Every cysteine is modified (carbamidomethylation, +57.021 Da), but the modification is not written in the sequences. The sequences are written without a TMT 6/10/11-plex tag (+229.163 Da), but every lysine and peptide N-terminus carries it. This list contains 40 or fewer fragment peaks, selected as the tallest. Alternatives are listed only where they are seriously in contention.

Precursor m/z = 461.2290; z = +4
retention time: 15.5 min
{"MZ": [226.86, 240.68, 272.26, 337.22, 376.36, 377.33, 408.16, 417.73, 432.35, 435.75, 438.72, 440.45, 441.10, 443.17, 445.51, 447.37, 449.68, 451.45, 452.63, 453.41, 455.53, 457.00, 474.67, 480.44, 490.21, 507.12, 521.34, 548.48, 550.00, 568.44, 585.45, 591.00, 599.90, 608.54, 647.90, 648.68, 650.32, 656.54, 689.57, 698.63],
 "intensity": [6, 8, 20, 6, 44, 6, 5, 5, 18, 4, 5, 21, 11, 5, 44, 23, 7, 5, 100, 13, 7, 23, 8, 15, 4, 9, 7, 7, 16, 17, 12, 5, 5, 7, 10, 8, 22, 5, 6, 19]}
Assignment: IHM(ox)GNCAENTAK plus a sodium ion in place of a proton (+21.982 Da), site not determined (good)
From protein: Acetyl-CoA acetyltransferase, mitochondrial (Acat1, Q8QZT1) | Residues: 188-199 | Protein's organism: Mus musculus | Observed mass: 1840.887 Da
Marked peaks:
* 376.36 = y1
* 377.33 = y1 M+1
* 447.37 = y2
* 452.63 = a2
* 457.00 = p-H2O^4+
* 480.44 = b2
* 548.48 = y3
* 591.00 = b8^2+
* 608.54 = y9^2+
* 647.90 = b9^2+
* 698.63 = b10^2+

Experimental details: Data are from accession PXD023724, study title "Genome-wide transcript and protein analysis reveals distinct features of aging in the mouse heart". The sample was sourced from Mus musculus. Experimental condition: strain: Diversity Outbred; material: heart; mixed in run: 10 mice of ages 6, 12 and 18 months, both sexes. Digestion was done with trypsin. MS2 spectra: CID, acquired on Orbitrap Fusion. Fragments were measured at unit resolution, so match them within 0.5 m/z.